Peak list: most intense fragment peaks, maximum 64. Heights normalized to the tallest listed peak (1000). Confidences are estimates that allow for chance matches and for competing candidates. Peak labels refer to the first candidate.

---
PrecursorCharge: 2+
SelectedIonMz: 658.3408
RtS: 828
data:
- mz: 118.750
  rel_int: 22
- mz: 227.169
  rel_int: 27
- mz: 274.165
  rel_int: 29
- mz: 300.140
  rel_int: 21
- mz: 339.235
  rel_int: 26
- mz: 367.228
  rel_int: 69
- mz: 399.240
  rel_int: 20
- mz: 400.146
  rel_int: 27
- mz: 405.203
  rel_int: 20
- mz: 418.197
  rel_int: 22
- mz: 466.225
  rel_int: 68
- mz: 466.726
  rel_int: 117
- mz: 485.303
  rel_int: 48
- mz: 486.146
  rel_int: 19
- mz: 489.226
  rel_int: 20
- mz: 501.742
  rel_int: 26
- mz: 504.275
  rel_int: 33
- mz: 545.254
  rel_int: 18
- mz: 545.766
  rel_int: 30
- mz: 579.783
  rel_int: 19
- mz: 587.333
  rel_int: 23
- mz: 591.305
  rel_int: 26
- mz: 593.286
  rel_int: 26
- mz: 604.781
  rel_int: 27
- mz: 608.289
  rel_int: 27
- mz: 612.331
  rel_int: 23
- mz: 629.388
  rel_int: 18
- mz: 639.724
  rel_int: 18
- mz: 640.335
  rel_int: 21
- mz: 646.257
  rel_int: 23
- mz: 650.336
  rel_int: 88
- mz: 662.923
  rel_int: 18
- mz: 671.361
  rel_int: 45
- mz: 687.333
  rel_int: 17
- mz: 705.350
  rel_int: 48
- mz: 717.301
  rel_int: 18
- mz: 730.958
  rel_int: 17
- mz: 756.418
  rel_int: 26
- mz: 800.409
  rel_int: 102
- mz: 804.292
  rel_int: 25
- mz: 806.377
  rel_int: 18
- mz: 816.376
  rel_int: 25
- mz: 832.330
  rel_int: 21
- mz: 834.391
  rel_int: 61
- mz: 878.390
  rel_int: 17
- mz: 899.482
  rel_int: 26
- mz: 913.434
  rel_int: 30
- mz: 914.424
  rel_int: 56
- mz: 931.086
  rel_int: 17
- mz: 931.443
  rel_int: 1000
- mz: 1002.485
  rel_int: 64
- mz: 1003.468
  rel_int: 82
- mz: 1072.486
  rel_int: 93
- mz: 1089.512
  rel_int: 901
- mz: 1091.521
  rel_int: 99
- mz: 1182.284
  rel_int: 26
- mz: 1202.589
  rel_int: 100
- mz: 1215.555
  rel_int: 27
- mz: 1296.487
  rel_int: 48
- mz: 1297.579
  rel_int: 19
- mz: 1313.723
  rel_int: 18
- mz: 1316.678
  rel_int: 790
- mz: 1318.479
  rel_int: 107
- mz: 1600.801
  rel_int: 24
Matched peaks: 405.203 is y(4); 504.275 is y(5); 591.305 is y(6); 705.350 is y(7); 834.391 is y(8); 931.443 is y(9); 466.225 is y(9)(2+); 1002.485 is y(10); 501.742 is y(10)(2+); 1089.512 is y(11); 545.254 is y(11)(2+); 1202.589 is y(12); 687.333 is y(7)-H2O; 816.376 is y(8)-H2O; 913.434 is y(9)-H2O; 914.424 is y(9)-NH3; 1072.486 is y(11)-NH3; 593.286 is y(12)-NH3(2+); 367.228 is b(4)-H2O
Match: LISAPENSVNGSK (very high)
Monoisotopic mass: 1314.6779 Da
Precursor error: -8.3 ppm
Backbone bonds with an ion: 9 of 12
From protein: FAD-binding FR-type domain-containing protein (PDIGIT_LOCUS5452, A0A9W4UDQ1)
Position in protein: 432-444
Species: Periconia digitata
Neutral mass: 1314.667 Da
Order taken from the database: N10-K13

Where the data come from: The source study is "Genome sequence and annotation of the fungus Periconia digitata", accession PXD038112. Sampled organism(s): Periconia digitata. The sample: strain: Y3 (CNCM I-4278); material: mycelium. Enzyme used for proteolysis: trypsin. Analysis was carried out on timsTOF Pro.